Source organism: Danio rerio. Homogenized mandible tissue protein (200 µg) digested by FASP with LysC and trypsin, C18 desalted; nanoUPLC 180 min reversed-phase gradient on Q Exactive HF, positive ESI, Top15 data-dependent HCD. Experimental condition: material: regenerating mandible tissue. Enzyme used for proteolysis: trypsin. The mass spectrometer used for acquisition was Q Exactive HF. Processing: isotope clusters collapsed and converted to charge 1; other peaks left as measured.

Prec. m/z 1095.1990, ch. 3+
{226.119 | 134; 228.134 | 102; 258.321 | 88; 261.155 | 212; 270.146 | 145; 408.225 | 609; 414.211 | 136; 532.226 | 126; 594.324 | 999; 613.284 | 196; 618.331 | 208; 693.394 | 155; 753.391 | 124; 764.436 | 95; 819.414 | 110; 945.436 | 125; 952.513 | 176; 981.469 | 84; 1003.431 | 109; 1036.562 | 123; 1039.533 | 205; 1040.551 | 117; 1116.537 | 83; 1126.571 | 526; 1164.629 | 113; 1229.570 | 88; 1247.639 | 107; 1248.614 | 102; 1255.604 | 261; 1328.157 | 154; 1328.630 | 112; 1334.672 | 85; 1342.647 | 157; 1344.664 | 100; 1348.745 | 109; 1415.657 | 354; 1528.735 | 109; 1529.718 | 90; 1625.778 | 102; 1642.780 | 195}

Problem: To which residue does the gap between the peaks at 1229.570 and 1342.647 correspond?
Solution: The gap is 113.077, which matches leucine or isoleucine (L/I), residue mass 113.084.

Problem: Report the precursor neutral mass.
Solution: Neutral mass: 3282.575 Da; formula: (m/z − 1.00728) × 3.

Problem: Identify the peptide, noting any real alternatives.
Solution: TSVEDVANEAVNLLWNLC[Carbamidomethyl]ESSSTAVSVFNK
ID confidence: 0.99

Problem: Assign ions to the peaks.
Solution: 594.324 (y5+) | 408.225 (y3+) | 1126.571 (y11+) | 1415.657 (y13+) | 1255.604 (y12+) | 261.155 (y2+) | 1039.533 (y10+) | 613.284 (b6-H2O+) | 1642.780 (y15+) | 952.513 (y9+) | 1342.647 (b13+) | 693.394 (y6+) | 270.146 (b3-H2O+) | 414.211 (internal-LWN) | 532.226 (b5+) | 1528.735 (y14+) | 1625.778 (y15-NH3+) | 228.134 (internal-NL) | 764.436 (y7+) | 1229.570 (b12+)